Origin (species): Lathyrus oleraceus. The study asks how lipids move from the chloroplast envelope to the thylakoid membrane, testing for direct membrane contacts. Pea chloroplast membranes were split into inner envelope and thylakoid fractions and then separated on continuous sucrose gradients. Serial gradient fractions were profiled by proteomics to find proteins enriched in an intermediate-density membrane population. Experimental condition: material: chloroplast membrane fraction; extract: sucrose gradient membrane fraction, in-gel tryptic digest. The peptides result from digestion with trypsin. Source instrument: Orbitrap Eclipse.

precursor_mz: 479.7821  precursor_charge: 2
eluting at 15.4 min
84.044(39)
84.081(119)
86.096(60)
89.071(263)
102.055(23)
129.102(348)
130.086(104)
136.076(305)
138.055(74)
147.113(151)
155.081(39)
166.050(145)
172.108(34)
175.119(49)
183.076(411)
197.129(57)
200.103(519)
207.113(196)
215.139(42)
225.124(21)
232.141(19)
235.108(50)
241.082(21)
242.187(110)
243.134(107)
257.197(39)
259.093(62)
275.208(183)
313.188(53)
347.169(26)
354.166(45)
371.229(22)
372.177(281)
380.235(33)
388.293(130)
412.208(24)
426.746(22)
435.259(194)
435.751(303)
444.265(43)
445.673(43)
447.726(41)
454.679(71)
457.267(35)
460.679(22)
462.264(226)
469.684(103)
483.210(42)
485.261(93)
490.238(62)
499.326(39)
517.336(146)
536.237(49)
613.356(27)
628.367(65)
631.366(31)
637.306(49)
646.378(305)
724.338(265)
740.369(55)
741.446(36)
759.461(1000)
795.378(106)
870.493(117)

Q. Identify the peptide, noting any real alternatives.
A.
1. AQLEELKK [0.99]

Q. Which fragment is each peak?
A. 84.044: E-H2O immonium | 84.081: K-NH3 immonium | 86.096: L/I immonium | 102.055: E immonium | 129.102: y1-H2O | 130.086: y1-NH3 | 147.113: y1 | 172.108: a2 | 183.076: b2-NH3 | 200.103: b2 | 215.139: LE-CO internal | 225.124: LE-H2O internal | 241.082: EE-H2O internal | 242.187: LK internal | 243.134: LE internal | 257.197: y2-H2O | 259.093: EE internal | 275.208: y2 | 313.188: b3 | 354.166: LEE-H2O internal | 371.229: y6-H2O++ | 372.177: LEE internal | 380.235: y6++ | 388.293: y3 | 435.259: y7-H2O++ | 435.751: y7-NH3++ | 444.265: y7++ | 485.261: LEEL internal | 499.326: y4-H2O | 517.336: y4 | 628.367: y5-H2O | 646.378: y5 | 741.446: y6-H2O | 759.461: y6 | 870.493: y7-NH3

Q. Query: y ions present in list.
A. y1, y2, y3, y4, y5, y6 and y7.

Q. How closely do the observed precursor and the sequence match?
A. Compared with the calculated m/z (479.7820), the error amounts to +0.2 ppm.

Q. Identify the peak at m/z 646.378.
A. m/z 646.378 is labelled y5, which refers to the last 5 residues (EELKK), charge 1+.

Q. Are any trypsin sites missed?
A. Missed cleavages: 1; C-terminal to K7.